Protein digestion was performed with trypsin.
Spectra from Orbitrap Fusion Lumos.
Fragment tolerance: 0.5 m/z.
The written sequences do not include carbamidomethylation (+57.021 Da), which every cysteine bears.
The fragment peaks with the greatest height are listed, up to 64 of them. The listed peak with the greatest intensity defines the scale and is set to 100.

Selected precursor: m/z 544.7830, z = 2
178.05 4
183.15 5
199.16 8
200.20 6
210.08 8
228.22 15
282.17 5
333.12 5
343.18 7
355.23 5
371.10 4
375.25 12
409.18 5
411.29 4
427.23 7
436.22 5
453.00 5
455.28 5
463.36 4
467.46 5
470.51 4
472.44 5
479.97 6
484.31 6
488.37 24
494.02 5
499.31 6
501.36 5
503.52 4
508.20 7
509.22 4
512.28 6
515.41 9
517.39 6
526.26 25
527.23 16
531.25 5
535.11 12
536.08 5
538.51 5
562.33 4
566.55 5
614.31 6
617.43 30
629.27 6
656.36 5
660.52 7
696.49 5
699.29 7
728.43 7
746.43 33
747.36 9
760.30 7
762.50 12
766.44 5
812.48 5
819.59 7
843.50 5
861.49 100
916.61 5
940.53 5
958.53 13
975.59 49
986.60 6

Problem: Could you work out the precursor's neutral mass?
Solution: (m/z − 1.00728) × 2 = 1087.551 Da.

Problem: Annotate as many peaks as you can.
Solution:
375.25  y3 +SIR
488.37  y4 +L
617.43  y5 +E
746.43  y6 +E
861.49  y7 +D
975.59  y8 +N
228.22  b2 +LN
343.18  b3 +D
728.43  y6-18
843.50  y7-18
958.53  y8-17
210.08  b2-18
455.28  b4-17
747.36  y6 M+1

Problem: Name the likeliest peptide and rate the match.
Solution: LNDEELSIR (confident, 99%)

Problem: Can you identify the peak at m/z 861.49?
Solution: Peak m/z 861.49 -> y7: the last 7 residues (DEELSIR), charge 1+.